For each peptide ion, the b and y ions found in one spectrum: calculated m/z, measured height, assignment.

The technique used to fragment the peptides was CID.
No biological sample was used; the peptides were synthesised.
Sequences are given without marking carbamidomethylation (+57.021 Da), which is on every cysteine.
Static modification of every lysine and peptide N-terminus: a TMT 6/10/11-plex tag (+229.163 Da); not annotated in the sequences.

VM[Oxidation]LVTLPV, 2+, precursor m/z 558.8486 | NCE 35
• 215.139 — 48 = y2
• 328.223 — 3 = y3
• 429.271 — 3 = y4
• 688.427 — 6 = b4
• 789.474 — 5 = b5
• 902.558 — 100 = b6

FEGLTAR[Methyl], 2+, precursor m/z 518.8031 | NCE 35
• 189.135 — 52 = y1
• 260.172 — 7 = y2
• 361.219 — 6 = y3
• 377.239 — 33 = b1
• 474.303 — 5 = y4
• 506.281 — 74 = b2
• 531.325 — 83 = y5
• 563.303 — 26 = b3
• 660.367 — 61 = y6
• 676.387 — 58 = b4
• 777.434 — 97 = b5
• 848.472 — 100 = b6

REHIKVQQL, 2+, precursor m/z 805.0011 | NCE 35
• 386.271 — 12 = b1
• 515.314 — 9 = b2
• 547.848 — 8 = y7++
• 561.861 — 35 = b5++
• 611.395 — 31 = b6++
• 652.373 — 8 = b3
• 675.424 — 71 = b7++
• 739.454 — 100 = b8++
• 765.457 — 13 = b4
• 844.545 — 19 = y5
• 957.629 — 7 = y6
• 1094.688 — 20 = y7
• 1122.715 — 2 = b5
• 1221.783 — 7 = b6
• 1223.731 — 12 = y8
• 1349.842 — 4 = b7

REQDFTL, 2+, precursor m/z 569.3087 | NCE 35
• 233.150 — 3 = y2
• 380.218 — 100 = y3
• 386.271 — 3 = b1
• 453.238 — 14 = b5++
• 495.245 — 20 = y4
• 503.761 — 27 = b6++
• 515.314 — 5 = b2
• 643.372 — 1 = b3
• 758.399 — 5 = b4
• 905.468 — 4 = b5
• 1006.516 — 2 = b6

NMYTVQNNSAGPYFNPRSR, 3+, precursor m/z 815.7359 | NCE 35
• 258.156 — 7 = y4++
• 262.151 — 13 = y2
• 315.178 — 5 = y5++
• 344.213 — 33 = b1
• 388.712 — 5 = y6++
• 418.252 — 11 = y3
• 470.243 — 4 = y7++
• 475.254 — 49 = b2
• 515.305 — 22 = y4
• 518.770 — 29 = y8++
• 547.281 — 40 = y9++
• 582.799 — 25 = y10++
• 626.315 — 27 = y11++
• 629.348 — 15 = y5
• 638.317 — 64 = b3
• 683.337 — 22 = y12++
• 739.365 — 100 = b4
• 740.358 — 60 = y13++
• 776.416 — 18 = y6
• 804.387 — 78 = y14++
• 838.433 — 87 = b5
• 853.922 — 11 = y15++
• 904.445 — 36 = y16++
• 939.480 — 9 = y7
• 966.492 — 87 = b6
• 985.977 — 73 = y17++
• 1036.532 — 24 = y8
• 1051.497 — 87 = y18++
• 1080.535 — 33 = b7
• 1092.528 — 29 = b17++
• 1093.554 — 33 = y9
• 1136.044 — 67 = b18++
• 1164.591 — 11 = y10
• 1194.578 — 18 = b8
• 1251.623 — 5 = y11
• 1281.609 — 15 = b9
• 1352.647 — 16 = b10
• 1365.666 — 2 = y12
• 1409.668 — 16 = b11
• 1930.896 — 4 = b15

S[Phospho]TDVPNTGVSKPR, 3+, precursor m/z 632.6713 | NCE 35
• 272.172 — 4 = y2
• 358.734 — 3 = y4++
• 397.169 — 6 = b1
• 436.779 — 6 = y6++
• 487.303 — 10 = y7++
• 498.216 — 2 = b2
• 544.325 — 3 = y8++
• 592.851 — 68 = y9++
• 613.243 — 38 = b3
• 642.385 — 100 = y10++
• 699.899 — 8 = y11++
• 712.312 — 19 = b4
• 716.462 — 9 = y4
• 750.423 — 25 = y12++
• 812.921 — 21 = b11++
• 815.530 — 2 = y5
• 861.447 — 2 = b12++
• 872.552 — 6 = y6
• 923.407 — 2 = b6
• 973.599 — 2 = y7
• 1087.642 — 1 = y8
• 1184.695 — 3 = y9

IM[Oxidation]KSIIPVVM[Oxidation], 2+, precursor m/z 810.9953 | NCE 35
• 265.122 — 7 = y2
• 343.254 — 3 = b1
• 461.243 — 35 = y4
• 524.335 — 20 = b5++
• 574.327 — 4 = y5
• 580.878 — 84 = b6++
• 629.404 — 7 = b7++
• 678.938 — 53 = b8++
• 687.411 — 1 = y6
• 728.472 — 100 = b9++
• 934.580 — 1 = b4
• 1047.664 — 7 = b5
• 1160.748 — 39 = b6
• 1356.869 — 1 = b8

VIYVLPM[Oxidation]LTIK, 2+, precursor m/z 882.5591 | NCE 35
• 329.239 — 3 = b1
• 376.276 — 6 = y1
• 442.323 — 3 = b2
• 474.293 — 2 = y6++
• 489.360 — 2 = y2
• 590.407 — 4 = y3
• 605.386 — 6 = b3
• 703.492 — 2 = y4
• 704.454 — 8 = b4
• 718.443 — 2 = y10++
• 817.539 — 20 = b5
• 850.527 — 100 = y5
• 947.580 — 13 = y6
• 1060.664 — 4 = y7
• 1061.627 — 3 = b7
• 1159.732 — 3 = y8
• 1174.711 — 1 = b8
• 1322.796 — 3 = y9
• 1388.842 — 2 = b10
• 1435.880 — 3 = y10

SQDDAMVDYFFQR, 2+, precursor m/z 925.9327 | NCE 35
• 317.202 — 3 = b1
• 445.261 — 3 = b2
• 450.246 — 2 = y3
• 560.288 — 27 = b3
• 597.314 — 3 = y4
• 675.315 — 42 = b4
• 746.352 — 10 = b5
• 760.378 — 100 = y5
• 875.405 — 8 = y6
• 877.392 — 14 = b6
• 974.473 — 6 = y7
• 976.461 — 11 = b7
• 1091.488 — 89 = b8
• 1105.514 — 5 = y8
• 1176.551 — 52 = y9
• 1254.551 — 8 = b9
• 1291.578 — 35 = y10
• 1401.619 — 7 = b10
• 1406.604 — 6 = y11
• 1534.663 — 2 = y12
• 1548.688 — 3 = b11
• 1676.746 — 6 = b12